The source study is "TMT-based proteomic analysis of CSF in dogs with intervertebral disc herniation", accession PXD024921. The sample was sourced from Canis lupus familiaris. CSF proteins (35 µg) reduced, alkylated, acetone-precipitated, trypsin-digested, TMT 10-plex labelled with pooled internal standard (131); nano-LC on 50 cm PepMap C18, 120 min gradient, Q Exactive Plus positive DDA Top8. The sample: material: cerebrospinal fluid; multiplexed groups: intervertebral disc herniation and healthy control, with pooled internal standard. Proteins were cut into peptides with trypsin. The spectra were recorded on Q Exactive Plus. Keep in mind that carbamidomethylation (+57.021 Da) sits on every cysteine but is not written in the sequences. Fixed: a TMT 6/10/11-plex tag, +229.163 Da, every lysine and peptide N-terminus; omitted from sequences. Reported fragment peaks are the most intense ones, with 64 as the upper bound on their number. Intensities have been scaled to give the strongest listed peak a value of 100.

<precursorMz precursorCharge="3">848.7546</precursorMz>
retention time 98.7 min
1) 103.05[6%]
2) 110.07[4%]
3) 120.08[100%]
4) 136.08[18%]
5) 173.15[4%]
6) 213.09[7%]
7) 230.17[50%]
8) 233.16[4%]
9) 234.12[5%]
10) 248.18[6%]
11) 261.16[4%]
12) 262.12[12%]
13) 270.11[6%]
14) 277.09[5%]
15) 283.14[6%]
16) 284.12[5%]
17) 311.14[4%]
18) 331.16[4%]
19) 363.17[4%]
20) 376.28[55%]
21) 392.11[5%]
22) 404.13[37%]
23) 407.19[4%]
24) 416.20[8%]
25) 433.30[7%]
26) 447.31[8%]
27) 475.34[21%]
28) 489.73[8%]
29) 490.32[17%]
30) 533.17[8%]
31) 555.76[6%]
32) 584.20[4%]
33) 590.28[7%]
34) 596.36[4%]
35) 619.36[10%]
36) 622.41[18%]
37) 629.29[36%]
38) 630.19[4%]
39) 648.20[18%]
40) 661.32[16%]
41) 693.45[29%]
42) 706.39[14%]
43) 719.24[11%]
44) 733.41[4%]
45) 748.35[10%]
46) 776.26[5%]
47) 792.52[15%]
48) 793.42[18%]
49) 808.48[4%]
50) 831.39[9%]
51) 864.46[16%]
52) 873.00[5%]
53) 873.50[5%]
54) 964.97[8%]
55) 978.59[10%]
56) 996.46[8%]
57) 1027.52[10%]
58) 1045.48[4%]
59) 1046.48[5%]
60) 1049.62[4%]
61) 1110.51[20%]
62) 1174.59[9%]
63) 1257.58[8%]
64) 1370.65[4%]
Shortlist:
* ECAASTFNFLFYASSENK | 99%
Modified residues: only the fixed ones
Elemental formula: C109[13C]8H172N24[15N]2O35S
Residues whose order the peaks leave open: E1-A3, T6-F7
Matched peaks:
120.08,imm. F
136.08,imm. Y
230.17,whole tag
233.16,internal FL-CO
234.12,internal FN-CO
261.16,internal FL
262.12,internal FN
283.14,internal FY-CO
311.14,internal FY
331.16,internal AAST
363.17,internal TFN
376.28,y1
407.19,internal ASTF
490.32,y2
590.28,b3
619.36,y3
661.32,b4
706.39,y4
748.35,b5
793.42,y5
831.39,b6-H2O
864.46,y6
996.46,b7
1027.52,y7
1110.51,b8
1174.59,y8
1257.58,b9
1370.65,b10